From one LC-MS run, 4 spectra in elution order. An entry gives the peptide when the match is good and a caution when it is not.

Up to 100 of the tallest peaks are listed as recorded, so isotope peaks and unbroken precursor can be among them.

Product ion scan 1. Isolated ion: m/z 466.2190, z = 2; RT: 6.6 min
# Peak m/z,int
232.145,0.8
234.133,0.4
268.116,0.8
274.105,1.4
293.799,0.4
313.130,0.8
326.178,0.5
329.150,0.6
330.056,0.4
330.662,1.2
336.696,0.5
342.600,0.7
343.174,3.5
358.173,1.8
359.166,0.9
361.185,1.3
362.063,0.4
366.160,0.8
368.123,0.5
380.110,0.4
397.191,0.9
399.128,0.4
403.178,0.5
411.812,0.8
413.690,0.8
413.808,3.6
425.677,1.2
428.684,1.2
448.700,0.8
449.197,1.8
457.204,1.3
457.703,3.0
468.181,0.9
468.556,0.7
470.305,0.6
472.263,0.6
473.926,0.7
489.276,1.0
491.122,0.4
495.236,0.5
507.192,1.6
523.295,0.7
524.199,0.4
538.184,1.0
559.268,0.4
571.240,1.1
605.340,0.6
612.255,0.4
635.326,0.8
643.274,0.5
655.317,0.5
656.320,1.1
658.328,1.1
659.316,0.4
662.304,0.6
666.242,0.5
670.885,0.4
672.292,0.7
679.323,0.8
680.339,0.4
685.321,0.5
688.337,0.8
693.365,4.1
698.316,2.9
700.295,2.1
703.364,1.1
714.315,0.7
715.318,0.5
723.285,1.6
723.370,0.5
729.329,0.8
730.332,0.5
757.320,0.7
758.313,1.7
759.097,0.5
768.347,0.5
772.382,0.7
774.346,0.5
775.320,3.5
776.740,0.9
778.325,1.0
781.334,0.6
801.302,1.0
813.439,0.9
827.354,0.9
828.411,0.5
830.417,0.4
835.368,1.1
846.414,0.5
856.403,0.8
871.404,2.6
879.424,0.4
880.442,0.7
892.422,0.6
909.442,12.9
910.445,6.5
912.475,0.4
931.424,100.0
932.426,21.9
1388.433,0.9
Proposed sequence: no reliable match

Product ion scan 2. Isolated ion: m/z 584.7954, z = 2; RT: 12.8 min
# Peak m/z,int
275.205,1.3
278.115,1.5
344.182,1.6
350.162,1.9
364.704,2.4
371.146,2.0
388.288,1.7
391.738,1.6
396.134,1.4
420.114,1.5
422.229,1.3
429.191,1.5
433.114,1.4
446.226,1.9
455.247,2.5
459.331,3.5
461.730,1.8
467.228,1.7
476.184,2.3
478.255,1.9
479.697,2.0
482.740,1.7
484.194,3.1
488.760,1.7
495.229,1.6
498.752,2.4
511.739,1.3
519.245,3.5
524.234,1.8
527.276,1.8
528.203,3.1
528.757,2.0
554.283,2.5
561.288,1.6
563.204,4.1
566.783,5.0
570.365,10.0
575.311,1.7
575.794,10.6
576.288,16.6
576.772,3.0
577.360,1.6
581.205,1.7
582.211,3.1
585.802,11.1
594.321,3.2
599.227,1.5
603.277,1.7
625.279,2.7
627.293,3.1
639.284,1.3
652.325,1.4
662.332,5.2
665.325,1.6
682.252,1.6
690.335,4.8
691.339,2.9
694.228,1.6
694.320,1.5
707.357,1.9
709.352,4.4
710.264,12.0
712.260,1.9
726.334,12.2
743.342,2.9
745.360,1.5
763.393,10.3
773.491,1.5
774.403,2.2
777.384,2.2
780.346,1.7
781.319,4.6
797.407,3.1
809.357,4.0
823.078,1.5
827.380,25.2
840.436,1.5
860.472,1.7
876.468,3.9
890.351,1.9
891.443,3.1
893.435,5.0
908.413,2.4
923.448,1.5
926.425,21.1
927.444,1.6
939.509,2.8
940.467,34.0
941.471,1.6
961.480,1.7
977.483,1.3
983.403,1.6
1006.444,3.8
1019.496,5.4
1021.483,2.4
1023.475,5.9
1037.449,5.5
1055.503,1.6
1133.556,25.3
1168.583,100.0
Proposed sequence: IEEANEALKK and an aluminium ion in place of three protons (+23.958 Da), position not fixed by the fragments
Match probability: 0.40
Next best: none of these - 0.60
Identified fragments: y2+ = 275.205, y3+ = 388.288, y4+ = 459.331, y7+ = 797.407, y9+ = 1055.503, b6+ = 710.264, b9++ = 511.739, y5-H2O+ = 594.321, y6-NH3+ = 709.352, y9-H2O++ = 519.245, a3+ = 344.182, precursor-H2O++ = 575.794, precursor-NH3++ = 576.288, precursor+ = 1168.583

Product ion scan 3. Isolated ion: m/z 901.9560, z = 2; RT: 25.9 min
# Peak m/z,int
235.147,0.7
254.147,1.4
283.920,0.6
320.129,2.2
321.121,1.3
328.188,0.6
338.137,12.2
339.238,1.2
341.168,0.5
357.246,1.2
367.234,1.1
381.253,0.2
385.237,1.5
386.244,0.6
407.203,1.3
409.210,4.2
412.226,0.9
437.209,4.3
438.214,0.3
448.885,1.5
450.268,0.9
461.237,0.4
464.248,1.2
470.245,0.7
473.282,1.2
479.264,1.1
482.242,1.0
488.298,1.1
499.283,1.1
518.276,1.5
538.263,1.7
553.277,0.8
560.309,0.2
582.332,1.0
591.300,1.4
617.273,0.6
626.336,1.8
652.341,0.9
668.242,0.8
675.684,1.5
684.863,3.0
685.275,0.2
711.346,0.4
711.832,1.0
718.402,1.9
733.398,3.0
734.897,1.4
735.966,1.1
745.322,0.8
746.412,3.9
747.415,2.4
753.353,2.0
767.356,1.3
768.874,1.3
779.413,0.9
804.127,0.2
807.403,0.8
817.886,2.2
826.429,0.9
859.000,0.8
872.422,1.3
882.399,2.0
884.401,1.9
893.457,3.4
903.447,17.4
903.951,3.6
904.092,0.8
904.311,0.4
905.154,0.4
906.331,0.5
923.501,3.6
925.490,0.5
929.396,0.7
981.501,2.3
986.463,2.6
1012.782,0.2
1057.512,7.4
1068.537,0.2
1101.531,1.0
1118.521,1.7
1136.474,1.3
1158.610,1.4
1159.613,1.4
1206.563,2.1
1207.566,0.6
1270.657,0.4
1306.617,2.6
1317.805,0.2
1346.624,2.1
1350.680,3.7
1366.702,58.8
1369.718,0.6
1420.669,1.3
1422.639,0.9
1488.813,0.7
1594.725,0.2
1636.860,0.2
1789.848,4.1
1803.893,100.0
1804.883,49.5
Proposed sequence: SSYVPLVANDS[-18.0106]AENKAR
Match probability: 0.15
Next best: SSYVPLVAND[-18.0106]SAENKAR - 0.15; SSYVPLVANDSAE[-18.0106]NKAR - 0.10; none of these - 0.60
Identified fragments (first sequence): y4+ = 488.298, y8+ = 872.422, y9+ = 986.463, y10+ = 1057.512, y13+ = 1366.702, y14++ = 733.398, b3+ = 338.137, b4+ = 437.209, b7+ = 746.412, y12-H2O++ = 626.336, b3-H2O+ = 320.129, a4+ = 409.210, precursor-NH3++ = 893.457, internal PLVA = 381.253, internal YVPL = 473.282, b4+ isotope = 438.214, b7+ isotope = 747.415

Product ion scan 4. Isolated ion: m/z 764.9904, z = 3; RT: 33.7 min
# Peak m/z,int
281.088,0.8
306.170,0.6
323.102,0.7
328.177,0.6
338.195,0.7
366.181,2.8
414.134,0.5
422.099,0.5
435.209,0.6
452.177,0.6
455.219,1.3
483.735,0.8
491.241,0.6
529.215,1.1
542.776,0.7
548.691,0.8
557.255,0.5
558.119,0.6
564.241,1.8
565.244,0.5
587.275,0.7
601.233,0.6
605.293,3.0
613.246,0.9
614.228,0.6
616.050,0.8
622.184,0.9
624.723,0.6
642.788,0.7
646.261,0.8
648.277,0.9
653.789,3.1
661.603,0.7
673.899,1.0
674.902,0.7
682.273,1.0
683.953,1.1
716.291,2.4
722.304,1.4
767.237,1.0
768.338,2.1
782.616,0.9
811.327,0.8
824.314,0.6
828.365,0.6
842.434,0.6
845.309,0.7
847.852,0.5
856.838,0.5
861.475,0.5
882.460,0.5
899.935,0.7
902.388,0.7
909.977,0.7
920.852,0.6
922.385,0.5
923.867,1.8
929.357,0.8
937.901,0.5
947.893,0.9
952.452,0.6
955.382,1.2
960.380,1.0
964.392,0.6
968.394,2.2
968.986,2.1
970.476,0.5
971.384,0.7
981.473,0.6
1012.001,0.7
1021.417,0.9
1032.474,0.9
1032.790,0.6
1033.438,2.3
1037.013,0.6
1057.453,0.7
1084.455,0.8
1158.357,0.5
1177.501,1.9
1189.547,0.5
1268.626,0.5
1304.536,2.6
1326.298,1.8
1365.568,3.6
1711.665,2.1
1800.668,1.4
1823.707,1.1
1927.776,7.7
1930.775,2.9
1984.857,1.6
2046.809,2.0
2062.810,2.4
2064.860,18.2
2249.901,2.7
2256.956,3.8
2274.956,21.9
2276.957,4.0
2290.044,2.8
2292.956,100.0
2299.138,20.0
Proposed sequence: LDHSEGSFDSADLIYGGDTQK, carrying a calcium ion in place of two protons (+37.947 Da) at an undetermined site
Match probability: 0.40
Next best: none of these - 0.60
Identified fragments: y4+ = 491.241, y6+ = 605.293, y18+ = 1927.776, y18++ = 964.392, y19+ = 2064.860, b3+ = 366.181, y6-H2O+ = 587.275, y16-NH3++ = 847.852, y17-NH3+ = 1823.707, y18-H2O++ = 955.382, y19-H2O+ = 2046.809, b4-H2O+ = 435.209, b5-H2O+ = 564.241, b5-H2O+ isotope = 565.244

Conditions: The sample under study is from Flavobacterium johnsoniae. Protease used: trypsin. The peptides were measured on timsTOF Pro.